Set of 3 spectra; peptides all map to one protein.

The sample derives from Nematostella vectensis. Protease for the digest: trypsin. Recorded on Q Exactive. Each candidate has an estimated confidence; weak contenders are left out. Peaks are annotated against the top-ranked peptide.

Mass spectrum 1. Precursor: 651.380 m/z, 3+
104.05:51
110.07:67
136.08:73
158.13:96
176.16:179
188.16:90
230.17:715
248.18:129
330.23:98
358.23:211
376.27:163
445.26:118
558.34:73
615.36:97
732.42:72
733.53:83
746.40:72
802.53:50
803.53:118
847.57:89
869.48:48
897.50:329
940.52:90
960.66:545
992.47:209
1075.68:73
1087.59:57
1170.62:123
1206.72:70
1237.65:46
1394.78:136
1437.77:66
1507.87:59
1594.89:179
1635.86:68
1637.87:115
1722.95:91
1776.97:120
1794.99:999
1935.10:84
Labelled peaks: 376.27 = y1 +K(+229.16), 733.53 = y2 +K(+229.16), 847.57 = y3 +N, 960.66 = y4 +L, 1075.68 = y5 +D, 1206.72 = y6 +M, 1394.78 = y8 +GM, 1507.87 = y9 +L, 1594.89 = y10 +S, 358.23 = b1 +(+229.16)-Q, 445.26 = b2 +S, 558.34 = b3 +L, 615.36 = b4 +G, 746.40 = b5 +M, 992.47 = b7 +MD, 330.23 = a1, 104.05 = immonium M, 230.17 = tag ion
Plausible peptides:
#1 (+229.16)-QSLGMMDLNK(+229.16)K(+229.16) | 0.99

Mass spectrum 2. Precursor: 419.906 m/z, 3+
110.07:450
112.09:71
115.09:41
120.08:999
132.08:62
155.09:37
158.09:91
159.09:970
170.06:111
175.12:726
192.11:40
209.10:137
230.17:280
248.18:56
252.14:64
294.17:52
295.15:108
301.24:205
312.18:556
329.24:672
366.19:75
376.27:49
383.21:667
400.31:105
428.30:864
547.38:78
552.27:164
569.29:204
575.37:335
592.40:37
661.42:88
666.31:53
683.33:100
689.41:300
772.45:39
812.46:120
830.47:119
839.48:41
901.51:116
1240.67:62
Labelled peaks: 175.12 = y1 +R, 312.18 = y2 +H, 383.21 = y3 +A, 192.11 = y3^2+, 569.29 = y4 +W, 683.33 = y5 +N, 329.24 = b1 +(+229.16)-V, 428.30 = b2 +V, 575.37 = b3 +F, 689.41 = b4 +N, 158.09 = y1-NH3, 294.17 = y2-H2O, 295.15 = y2-NH3, 366.19 = y3-NH3, 552.27 = y4-NH3, 666.31 = y5-NH3, 301.24 = a1, 400.31 = a2, 547.38 = a3, 661.42 = a4, 209.10 = internal AH, 110.07 = immonium H, 112.09 = immonium R-NH3, 120.08 = immonium F, 159.09 = immonium W, 230.17 = tag ion
Plausible peptides:
#1 (+229.16)-VVFNWAHR | 0.99

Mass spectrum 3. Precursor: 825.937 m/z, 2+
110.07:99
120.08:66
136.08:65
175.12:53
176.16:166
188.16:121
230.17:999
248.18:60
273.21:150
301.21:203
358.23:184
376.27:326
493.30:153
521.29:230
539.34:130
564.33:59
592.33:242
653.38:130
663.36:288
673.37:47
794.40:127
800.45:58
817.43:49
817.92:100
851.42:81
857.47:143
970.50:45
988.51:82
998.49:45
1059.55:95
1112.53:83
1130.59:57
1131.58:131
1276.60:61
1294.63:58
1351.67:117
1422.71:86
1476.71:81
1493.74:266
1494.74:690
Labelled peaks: 376.27 = y1 +K(+229.16), 539.34 = y2 +Y, 653.38 = y3 +N, 800.45 = y4 +F, 857.47 = y5 +G, 988.51 = y6 +M, 1059.55 = y7 +A, 1130.59 = y8 +A, 301.21 = b1 +(+229.16)-A, 358.23 = b2 +G, 521.29 = b3 +Y, 592.33 = b4 +A, 663.36 = b5 +A, 794.40 = b6 +M, 851.42 = b7 +G, 998.49 = b8 +F, 1112.53 = b9 +N, 273.21 = a1, 493.30 = a3, 564.33 = a4, 970.50 = a8, 120.08 = immonium F, 136.08 = immonium Y, 230.17 = tag ion
Plausible peptides:
#1 (+229.16)-AGYAAMGFNYK(+229.16) | 0.99

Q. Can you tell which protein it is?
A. Ferric-chelate reductase 1 (NEMVEDRAFT_v1g215272, A7SP71).

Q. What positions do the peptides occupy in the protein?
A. AGYAAMGFNYK (118-128), QSLGMMDLNKK (498-508), VVFNWAHR (662-669).

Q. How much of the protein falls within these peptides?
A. 4% of the protein: 30 of 788 residues.